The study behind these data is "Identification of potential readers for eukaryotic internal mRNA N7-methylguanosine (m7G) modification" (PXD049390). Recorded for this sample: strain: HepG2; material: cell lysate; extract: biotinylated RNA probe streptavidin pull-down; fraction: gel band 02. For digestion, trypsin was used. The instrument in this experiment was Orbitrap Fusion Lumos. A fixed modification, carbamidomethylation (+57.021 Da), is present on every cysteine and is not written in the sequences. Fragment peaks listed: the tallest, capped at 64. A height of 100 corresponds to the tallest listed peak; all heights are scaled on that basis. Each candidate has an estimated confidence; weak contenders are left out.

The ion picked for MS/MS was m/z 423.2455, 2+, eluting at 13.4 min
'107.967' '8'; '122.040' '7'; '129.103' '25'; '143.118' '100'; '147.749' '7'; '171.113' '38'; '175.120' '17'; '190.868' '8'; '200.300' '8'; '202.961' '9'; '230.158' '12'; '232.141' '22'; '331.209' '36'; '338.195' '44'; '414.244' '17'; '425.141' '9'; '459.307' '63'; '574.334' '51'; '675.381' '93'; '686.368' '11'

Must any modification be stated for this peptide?
The answer is no.

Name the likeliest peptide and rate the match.
GLTDKVGR 99%

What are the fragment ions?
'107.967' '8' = ?; '122.040' '7' = ?; '129.103' '25' = ?; '143.118' '100' = a2; '147.749' '7' = ?; '171.113' '38' = b2; '175.120' '17' = y1; '190.868' '8' = ?; '200.300' '8' = ?; '202.961' '9' = ?; '230.158' '12' = y4++; '232.141' '22' = y2; '331.209' '36' = y3; '338.195' '44' = y6++; '414.244' '17' = prec-H2O++; '425.141' '9' = ?; '459.307' '63' = y4; '574.334' '51' = y5; '675.381' '93' = y6; '686.368' '11' = ?

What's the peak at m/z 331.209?
The signal at m/z 331.209 corresponds to y3, namely the last 3 residues (VGR), charge 1+.

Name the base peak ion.
For m/z 143.118, the assignment is a2: the first 2 residues (GL), charge 1+, minus CO.